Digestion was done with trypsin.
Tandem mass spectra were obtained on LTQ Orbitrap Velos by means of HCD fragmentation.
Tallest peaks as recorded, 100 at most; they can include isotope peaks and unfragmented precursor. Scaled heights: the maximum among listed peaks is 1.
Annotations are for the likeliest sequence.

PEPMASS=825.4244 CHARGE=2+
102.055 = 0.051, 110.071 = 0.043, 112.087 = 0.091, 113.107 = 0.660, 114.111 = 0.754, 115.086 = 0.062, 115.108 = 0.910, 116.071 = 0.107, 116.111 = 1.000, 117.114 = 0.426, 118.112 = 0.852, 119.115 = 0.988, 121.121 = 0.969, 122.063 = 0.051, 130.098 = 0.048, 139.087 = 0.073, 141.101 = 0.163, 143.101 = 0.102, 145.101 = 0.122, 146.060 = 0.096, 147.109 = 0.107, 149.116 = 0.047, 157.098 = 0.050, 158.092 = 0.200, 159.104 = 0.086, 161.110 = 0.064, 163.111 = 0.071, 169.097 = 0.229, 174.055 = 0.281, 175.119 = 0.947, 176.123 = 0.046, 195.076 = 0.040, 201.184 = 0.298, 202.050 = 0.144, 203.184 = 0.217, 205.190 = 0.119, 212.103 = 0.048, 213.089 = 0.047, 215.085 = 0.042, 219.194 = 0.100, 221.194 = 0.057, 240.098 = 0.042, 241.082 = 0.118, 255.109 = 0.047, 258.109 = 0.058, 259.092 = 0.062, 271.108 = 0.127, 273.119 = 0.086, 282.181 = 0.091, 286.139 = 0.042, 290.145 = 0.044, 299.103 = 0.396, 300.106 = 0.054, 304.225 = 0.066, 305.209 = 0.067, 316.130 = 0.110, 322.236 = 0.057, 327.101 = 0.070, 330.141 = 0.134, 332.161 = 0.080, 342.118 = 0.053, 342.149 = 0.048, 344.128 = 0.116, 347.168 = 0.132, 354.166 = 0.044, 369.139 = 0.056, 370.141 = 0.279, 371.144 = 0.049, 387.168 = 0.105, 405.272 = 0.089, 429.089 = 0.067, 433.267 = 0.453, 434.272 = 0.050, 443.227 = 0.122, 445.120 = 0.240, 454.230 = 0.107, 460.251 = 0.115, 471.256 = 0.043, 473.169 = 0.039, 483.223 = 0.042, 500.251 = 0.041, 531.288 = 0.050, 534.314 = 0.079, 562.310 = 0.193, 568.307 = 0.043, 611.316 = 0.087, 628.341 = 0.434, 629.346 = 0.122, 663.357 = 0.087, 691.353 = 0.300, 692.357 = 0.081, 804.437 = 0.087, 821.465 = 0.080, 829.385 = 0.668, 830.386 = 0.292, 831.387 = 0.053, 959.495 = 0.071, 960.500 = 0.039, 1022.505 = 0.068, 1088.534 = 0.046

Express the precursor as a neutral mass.
M = (m/z − 1.00728) × 2 = 1648.834 Da.

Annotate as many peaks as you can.
imm(E)	102.055
imm(R-NH3)	112.087
tag reporter	113.107
tag reporter	114.111
tag reporter	115.108
tag reporter	116.111
tag reporter	117.114
tag reporter	118.112
tag reporter	119.115
tag reporter	121.121
internal-PA-CO	141.101
y1-NH3	158.092
internal-PA	169.097
y1	175.119
y1 M+1	176.123
internal-EE-H2O	241.082
internal-EE	259.092
y2-NH3	273.119
internal-PAL	282.181
internal-LGD	286.139
y2	290.145
whole tag	305.209
internal-W(diox)P	316.130
y3-NH3	330.141
internal-IW(diox)	332.161
y3	347.168
internal-W(diox)PA	387.168
a1	405.272
b1	433.267
b1 M+1	434.272
y4-NH3	443.227
internal-PALGD	454.230
y4	460.251
internal-IW(diox)PA	500.251
y5	531.288
a2	534.314
b2	562.310
y6-NH3	611.316
y6	628.341
y6 M+1	629.346
a3	663.357
b3	691.353
b3 M+1	692.357
b4	804.437
y7-NH3	829.385
y7-NH3 M+1	830.386
y7-NH3 M+2	831.387
y8	959.495
y8 M+1	960.500
b5	1022.505
y9	1088.534

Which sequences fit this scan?
(itraq8)-QEEIW(diox)PALGDR
Match probability: 0.90

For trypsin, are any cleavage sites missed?
Count: 0.

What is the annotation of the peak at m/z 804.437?
m/z 804.437 = b4; the first 4 residues (QEEI), charge 1+.

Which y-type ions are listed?
y1, y2, y3, y4, y5, y6, y8 and y9.

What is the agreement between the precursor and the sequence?
The calculated m/z is 825.4255, so the error is -1.3 ppm.